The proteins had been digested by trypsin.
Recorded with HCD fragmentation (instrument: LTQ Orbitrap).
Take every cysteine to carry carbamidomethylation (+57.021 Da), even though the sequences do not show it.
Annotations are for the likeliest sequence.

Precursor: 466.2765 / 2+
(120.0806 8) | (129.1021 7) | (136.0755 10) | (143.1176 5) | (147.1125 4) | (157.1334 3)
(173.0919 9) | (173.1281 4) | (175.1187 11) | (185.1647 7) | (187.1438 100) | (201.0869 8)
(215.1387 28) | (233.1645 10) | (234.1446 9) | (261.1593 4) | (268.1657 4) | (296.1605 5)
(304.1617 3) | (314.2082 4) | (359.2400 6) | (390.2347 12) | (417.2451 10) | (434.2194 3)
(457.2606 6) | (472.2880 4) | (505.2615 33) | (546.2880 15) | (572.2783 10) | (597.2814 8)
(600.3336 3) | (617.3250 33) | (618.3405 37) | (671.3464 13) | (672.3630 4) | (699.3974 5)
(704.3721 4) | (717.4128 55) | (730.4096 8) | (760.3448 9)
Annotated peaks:
  147.11 y1 +K
  234.14 y2 +S
  390.23 y4 +GV
  505.26 y5 +N(deam)
  618.34 y6 +L
  717.41 y7 +V
  215.14 b2 +TL
  314.21 b3 +V
  129.10 y1-18
  600.33 y6-18
  699.40 y7-18
  187.14 a2
Likeliest peptide: TLVLN(deam)GVSK
Conf.: 0.99
Mods: deamidation on N5
Molecular formula: C41H74N10O14
Calculated mass: 930.5386 Da
Precursor mass error: -0.2 ppm
Share of listed intensity explained: 57%
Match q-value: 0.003